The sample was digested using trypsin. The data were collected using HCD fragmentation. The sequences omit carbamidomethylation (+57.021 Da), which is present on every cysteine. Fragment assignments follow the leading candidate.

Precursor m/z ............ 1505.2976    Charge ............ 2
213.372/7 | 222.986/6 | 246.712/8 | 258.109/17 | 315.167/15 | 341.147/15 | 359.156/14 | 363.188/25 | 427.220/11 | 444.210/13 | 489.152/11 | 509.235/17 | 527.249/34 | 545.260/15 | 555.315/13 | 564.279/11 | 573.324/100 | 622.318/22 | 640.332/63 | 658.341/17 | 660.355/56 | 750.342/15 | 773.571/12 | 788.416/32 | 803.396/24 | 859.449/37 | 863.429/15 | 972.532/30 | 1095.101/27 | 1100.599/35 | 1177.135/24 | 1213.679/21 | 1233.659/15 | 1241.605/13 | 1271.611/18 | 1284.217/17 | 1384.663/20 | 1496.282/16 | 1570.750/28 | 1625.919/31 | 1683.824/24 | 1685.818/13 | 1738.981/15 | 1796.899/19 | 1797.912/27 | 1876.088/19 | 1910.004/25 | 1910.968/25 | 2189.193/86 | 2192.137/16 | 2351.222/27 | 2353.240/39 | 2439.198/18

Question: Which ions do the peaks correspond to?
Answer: [(363.19, "y3 +SEK"), (573.32, "y5 +PL"), (660.36, "y6 +S"), (788.42, "y7 +Q"), (859.45, "y8 +A"), (972.53, "y9 +L"), (1100.60, "y10 +Q"), (1213.68, "y11 +I"), (1625.92, "y15"), (1738.98, "y16 +I"), (1876.09, "y17 +H"), (2189.19, "y20 +PSE"), (1095.10, "y20++"), (315.17, "b3 +SVQ"), (444.21, "b4 +E"), (545.26, "b5 +T"), (658.34, "b6 +L"), (1271.61, "b11"), (1384.66, "b12 +I"), (1570.75, "b14 +AD"), (1683.82, "b15 +L"), (1796.90, "b16 +L"), (1910.00, "b17 +I"), (555.32, "y5-H2O"), (527.25, "b5-H2O"), (640.33, "b6-H2O"), (803.40, "b7-H2O"), (1496.28, "precursor-H2O++"), (258.11, "internal QE"), (341.15, "internal QET-H2O"), (359.16, "internal QET"), (427.22, "internal PLSE"), (564.28, "internal PSEHI"), (1797.91, "b16 M+1")]

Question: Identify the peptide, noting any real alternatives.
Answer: SVQETLYPSEHIADLLIQLAQSPLSEK (0.99)

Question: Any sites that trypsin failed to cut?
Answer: Missed cleavages: none.

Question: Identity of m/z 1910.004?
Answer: The peak at m/z 1910.004 is the ion b17, which here means the first 17 residues (SVQETLYPSEHIADLLI), charge 1+.